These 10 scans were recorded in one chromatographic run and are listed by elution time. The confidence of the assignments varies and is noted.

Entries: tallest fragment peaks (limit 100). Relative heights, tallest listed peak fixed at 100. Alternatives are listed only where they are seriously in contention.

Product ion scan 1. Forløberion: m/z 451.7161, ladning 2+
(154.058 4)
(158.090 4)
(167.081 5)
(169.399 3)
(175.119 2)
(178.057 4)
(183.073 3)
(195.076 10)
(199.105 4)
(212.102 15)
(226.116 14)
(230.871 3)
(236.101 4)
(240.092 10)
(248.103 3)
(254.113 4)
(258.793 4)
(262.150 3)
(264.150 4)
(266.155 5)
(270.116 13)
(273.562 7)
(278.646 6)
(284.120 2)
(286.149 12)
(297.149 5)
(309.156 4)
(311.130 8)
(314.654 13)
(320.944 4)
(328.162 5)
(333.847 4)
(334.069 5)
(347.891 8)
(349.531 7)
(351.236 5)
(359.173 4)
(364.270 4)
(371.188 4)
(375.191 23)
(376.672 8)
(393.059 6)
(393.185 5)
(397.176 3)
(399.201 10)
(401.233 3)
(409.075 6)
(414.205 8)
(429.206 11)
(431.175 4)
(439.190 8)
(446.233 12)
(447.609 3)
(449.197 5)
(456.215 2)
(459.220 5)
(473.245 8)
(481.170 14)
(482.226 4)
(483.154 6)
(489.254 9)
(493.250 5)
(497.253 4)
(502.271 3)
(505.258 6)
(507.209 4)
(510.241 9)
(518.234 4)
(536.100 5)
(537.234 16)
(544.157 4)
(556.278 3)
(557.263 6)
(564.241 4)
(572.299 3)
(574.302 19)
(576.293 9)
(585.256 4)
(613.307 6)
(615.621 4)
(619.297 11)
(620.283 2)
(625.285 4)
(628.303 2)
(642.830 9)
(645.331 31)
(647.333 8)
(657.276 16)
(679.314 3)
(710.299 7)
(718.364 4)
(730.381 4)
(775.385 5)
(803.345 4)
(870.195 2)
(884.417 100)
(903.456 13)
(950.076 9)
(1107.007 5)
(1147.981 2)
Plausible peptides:
1. QEAQAAER [80%]
Interpreted peaks:
  175.12 y1
  446.23 y4
  574.30 y5
  645.33 y6
  158.09 y1-NH3
  286.15 y2-H2O
  429.21 y4-NH3
  556.28 y5-H2O
  557.26 y5-NH3
  278.65 y5-H2O++
  628.30 y6-NH3
  314.65 y6-NH3++
  311.13 b3-H2O
  439.19 b4-H2O
  710.30 b7-H2O

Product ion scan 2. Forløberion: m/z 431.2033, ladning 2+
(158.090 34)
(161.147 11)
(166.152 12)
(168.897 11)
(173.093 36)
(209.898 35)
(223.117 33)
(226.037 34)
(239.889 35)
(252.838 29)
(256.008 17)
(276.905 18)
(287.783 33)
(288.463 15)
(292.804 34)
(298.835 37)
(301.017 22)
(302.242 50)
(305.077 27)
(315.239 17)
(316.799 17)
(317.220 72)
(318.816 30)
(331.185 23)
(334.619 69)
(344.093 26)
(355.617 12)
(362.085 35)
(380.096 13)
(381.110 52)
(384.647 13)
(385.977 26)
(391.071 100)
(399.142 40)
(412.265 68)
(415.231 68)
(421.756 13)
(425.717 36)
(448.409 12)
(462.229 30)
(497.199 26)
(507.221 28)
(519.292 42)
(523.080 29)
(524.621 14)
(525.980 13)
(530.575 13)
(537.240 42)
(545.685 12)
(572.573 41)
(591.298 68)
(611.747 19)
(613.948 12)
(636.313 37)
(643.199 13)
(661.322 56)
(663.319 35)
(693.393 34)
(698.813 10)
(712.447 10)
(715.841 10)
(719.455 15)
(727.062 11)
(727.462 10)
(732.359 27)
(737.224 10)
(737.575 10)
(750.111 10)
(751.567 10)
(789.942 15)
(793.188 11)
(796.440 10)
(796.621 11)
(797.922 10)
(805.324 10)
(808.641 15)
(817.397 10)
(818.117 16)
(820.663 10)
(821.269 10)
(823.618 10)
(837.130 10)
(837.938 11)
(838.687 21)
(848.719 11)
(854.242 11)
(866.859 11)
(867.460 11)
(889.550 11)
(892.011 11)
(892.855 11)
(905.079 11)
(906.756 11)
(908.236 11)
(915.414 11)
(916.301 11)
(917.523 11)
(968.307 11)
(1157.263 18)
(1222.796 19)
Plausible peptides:
1. EAAQDATR [40%]
Interpreted peaks:
  462.23 y4
  661.32 y6
  732.36 y7
  158.09 y1-NH3
  497.20 b5-H2O
  173.09 a2

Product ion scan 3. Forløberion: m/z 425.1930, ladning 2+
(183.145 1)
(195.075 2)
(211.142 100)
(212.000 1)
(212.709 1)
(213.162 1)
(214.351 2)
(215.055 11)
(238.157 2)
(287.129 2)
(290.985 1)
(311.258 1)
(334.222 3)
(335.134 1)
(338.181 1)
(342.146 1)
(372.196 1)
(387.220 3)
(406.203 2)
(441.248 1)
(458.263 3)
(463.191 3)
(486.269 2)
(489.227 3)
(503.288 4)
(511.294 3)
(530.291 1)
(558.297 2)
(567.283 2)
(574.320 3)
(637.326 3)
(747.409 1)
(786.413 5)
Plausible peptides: unidentified

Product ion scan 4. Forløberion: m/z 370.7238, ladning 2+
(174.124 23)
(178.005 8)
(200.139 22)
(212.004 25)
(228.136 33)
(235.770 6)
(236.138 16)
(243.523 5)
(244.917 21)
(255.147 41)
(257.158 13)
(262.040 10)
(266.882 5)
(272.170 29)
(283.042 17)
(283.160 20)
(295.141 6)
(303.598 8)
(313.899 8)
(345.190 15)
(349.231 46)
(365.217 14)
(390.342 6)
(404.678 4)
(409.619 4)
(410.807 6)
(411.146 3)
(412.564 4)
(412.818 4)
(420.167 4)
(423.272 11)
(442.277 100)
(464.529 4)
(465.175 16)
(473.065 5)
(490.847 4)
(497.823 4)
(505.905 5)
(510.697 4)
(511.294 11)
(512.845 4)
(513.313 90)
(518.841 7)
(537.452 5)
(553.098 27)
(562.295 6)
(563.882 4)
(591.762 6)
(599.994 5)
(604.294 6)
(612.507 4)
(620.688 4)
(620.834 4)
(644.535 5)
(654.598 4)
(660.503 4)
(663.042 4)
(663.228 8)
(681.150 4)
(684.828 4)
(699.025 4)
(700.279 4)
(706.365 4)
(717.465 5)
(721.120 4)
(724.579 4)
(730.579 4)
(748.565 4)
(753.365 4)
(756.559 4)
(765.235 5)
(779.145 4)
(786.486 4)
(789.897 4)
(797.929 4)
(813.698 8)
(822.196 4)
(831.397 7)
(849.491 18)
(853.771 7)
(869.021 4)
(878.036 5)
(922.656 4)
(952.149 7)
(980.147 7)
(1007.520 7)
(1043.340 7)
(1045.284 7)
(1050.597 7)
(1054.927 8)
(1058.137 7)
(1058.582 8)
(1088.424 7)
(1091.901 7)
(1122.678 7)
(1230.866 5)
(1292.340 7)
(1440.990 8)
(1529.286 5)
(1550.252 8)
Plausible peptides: no confident match

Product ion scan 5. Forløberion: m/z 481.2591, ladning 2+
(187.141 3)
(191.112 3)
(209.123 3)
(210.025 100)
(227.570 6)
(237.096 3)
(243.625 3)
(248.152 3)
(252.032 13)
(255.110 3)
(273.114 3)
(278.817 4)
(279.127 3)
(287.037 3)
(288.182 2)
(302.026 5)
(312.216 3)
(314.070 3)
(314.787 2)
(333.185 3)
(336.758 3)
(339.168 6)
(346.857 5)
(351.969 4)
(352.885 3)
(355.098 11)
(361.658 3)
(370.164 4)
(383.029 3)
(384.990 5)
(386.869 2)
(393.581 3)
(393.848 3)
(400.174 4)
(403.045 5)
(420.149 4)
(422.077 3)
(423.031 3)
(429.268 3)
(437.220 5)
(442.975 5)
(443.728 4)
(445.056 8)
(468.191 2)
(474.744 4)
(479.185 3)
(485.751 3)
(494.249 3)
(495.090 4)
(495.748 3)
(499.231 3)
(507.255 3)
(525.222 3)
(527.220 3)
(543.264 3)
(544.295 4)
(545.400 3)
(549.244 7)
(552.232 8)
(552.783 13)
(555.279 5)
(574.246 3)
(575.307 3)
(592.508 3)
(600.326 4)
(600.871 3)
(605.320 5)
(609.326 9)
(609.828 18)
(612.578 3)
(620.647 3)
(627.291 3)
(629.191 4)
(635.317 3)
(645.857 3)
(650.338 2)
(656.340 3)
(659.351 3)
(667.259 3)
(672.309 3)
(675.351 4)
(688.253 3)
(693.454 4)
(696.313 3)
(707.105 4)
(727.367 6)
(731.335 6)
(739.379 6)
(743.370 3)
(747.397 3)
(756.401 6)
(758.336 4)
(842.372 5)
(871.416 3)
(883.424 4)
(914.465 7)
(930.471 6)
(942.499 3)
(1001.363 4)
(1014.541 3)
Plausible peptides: unassigned

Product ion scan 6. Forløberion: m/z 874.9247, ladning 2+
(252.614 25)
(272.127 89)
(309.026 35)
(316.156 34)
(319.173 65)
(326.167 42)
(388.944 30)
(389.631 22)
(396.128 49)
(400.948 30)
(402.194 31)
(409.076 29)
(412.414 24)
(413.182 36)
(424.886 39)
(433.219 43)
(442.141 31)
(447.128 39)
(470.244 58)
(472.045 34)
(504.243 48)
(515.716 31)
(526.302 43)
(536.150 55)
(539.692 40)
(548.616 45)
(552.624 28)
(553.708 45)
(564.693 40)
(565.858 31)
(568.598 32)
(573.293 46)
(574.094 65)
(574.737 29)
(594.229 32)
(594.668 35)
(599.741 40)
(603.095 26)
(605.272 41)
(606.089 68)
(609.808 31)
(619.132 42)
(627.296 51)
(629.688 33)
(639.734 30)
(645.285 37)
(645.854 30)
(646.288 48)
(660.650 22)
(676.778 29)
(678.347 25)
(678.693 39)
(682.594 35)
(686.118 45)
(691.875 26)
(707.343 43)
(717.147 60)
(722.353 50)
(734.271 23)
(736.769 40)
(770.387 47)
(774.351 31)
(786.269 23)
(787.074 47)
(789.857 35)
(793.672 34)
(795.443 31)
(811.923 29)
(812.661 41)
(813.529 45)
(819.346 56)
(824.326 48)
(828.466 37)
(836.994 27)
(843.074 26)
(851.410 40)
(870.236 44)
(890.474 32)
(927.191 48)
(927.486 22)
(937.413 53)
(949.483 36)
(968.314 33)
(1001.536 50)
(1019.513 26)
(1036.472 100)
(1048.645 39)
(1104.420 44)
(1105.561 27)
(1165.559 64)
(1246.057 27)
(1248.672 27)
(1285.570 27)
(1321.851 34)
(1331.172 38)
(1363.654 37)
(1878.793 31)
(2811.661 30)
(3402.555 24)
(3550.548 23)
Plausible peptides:
1. IGGTGDVIVYEPDGNSR [80%]
Interpreted peaks:
  433.22 y4
  645.29 y6
  774.35 y7
  937.41 y8
  1036.47 y9
  1363.65 y12
  627.30 y6-H2O

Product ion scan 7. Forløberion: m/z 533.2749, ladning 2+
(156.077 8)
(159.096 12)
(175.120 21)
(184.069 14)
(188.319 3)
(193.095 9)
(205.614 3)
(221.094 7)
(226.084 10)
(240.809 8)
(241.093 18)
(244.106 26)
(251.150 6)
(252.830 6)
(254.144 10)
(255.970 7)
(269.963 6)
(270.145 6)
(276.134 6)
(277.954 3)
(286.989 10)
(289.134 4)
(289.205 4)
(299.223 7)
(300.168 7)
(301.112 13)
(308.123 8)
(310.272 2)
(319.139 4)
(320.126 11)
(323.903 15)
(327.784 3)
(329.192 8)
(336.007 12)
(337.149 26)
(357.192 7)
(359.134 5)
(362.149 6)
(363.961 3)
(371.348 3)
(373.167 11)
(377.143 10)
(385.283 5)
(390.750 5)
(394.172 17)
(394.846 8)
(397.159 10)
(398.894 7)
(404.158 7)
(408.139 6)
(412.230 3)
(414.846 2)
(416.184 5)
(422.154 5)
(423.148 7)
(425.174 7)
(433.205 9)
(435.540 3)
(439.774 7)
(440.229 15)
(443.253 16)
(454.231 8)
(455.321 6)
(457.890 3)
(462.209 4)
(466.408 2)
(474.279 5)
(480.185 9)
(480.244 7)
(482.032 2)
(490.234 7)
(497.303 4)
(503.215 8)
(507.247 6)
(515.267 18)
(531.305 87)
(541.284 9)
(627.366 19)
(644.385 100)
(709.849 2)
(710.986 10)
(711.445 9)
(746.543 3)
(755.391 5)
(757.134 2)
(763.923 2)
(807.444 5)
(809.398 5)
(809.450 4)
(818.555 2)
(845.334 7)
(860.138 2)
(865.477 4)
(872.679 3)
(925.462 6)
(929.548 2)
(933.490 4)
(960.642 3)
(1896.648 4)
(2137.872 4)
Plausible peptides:
1. GGSGYIGWLR [95%]
Interpreted peaks:
  175.12 y1
  474.28 y3
  531.31 y4
  644.39 y5
  807.44 y6
  627.37 y5-NH3
  933.49 y8-H2O
  184.07 b3-H2O
  241.09 b4-H2O
  404.16 b5-H2O
  308.12 int SGY
  357.19 int IGW

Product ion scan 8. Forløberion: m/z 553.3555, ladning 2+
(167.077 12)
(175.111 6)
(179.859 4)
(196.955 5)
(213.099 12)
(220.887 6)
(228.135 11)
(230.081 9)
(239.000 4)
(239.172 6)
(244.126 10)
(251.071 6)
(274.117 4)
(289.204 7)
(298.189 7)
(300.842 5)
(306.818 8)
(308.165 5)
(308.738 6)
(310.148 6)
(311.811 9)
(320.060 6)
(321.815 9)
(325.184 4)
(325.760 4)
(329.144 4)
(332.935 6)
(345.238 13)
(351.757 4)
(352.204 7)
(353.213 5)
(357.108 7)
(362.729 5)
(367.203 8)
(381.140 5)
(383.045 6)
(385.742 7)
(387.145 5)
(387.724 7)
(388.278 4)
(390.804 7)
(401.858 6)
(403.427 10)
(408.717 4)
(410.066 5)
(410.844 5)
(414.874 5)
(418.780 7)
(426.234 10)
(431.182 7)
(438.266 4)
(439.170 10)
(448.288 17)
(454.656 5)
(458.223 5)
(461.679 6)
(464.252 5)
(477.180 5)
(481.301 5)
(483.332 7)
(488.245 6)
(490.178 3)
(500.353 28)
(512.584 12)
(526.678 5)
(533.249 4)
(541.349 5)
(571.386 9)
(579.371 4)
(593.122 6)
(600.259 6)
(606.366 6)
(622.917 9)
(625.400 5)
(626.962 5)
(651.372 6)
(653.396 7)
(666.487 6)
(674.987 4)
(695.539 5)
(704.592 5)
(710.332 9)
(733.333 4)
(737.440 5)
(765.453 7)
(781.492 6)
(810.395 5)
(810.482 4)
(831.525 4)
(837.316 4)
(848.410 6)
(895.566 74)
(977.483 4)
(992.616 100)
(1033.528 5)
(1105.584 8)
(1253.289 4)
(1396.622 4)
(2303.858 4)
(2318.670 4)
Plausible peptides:
1. LPPNLALVLR [60%]
Interpreted peaks:
  500.35 y4
  571.39 y5
  895.57 y8
  448.29 y8++
  992.62 y9
  606.37 b6
  483.33 y4-NH3
  781.49 y7-NH3
  325.18 int PNL

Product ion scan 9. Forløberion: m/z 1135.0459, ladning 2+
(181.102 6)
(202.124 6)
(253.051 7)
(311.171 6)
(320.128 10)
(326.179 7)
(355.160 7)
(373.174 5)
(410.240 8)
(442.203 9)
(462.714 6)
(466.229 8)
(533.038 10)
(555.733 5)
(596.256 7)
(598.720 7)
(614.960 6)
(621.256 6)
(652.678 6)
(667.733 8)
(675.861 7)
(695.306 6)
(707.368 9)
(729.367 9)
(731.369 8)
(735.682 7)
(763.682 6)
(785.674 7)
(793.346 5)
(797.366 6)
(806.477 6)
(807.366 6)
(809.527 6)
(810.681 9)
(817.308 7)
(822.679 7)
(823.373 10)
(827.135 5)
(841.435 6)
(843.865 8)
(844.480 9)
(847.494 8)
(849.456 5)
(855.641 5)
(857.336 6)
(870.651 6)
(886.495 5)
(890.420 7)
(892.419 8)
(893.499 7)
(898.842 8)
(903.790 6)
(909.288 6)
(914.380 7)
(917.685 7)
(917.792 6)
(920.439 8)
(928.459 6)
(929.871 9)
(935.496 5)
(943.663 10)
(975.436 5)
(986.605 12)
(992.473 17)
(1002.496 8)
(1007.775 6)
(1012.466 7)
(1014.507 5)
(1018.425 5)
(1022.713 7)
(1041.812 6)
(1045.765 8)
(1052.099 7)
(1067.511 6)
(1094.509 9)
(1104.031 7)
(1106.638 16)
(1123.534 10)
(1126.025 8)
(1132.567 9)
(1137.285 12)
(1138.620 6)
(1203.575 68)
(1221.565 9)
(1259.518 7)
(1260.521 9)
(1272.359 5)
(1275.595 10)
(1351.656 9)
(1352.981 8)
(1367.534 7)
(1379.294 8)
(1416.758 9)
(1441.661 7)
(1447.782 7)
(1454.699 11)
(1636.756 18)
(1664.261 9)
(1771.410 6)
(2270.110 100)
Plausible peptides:
1. LSVDAFGQTFPNPVGMAAGFDK [60%]
Interpreted peaks:
  466.23 y4
  992.47 y10
  1203.58 y12
  1636.76 y16
  892.42 y17++
  975.44 y10-NH3
  1126.03 parent-H2O++

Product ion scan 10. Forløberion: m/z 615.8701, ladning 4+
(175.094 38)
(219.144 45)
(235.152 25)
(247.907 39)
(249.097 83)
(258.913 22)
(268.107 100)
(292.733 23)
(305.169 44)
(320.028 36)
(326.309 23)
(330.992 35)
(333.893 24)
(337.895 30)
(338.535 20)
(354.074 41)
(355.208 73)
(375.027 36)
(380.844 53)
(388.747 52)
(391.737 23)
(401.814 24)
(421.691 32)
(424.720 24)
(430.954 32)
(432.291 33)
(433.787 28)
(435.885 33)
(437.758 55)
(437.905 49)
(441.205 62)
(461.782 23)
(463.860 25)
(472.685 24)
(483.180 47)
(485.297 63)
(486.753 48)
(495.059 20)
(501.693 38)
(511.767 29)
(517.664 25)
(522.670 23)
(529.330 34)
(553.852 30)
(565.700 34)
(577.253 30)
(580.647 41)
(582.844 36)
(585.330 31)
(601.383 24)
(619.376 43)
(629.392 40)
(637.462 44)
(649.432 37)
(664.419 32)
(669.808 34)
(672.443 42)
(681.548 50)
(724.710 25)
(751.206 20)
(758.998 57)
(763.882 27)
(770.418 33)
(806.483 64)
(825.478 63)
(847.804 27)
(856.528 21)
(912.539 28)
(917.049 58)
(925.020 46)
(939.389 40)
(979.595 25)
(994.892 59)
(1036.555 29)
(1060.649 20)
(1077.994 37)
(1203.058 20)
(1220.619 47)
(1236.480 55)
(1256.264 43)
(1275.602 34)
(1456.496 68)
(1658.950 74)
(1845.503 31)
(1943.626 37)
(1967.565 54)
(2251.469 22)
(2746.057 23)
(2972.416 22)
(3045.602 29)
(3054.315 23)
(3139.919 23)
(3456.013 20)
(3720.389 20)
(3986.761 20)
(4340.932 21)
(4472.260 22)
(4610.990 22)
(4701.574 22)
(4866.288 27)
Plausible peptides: unknown

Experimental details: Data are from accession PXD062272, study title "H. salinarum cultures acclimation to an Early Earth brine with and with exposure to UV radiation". In terms of species, the sample is from Halobacterium salinarum NRC-1. The study tests whether acclimation of Halobacterium salinarum to Early Earth and Mars analogue brines changes cell envelope composition and affects how well envelope proteins survive UV irradiation in brine. Cell envelope extracts from control and brine-acclimated cultures were incubated in a chaotropic brine (E2), with or without UV exposure, and their proteins were profiled by LC-MS/MS. Cell envelopes isolated by ultracentrifugation and sucrose gradient; proteins isolated by methanol/chloroform/water extraction, then reduced, alkylated, trypsin-digested and C18-desalted; reversed-phase UHPLC on ESI-Q-TOF (maXis II), positive mode, data-dependent MS/MS. The sample: strain: NRC-1; material: cell envelope extract; extract: cell envelope proteins, tryptic digest. The enzyme used for digestion was trypsin. Instrument for these spectra: maXis.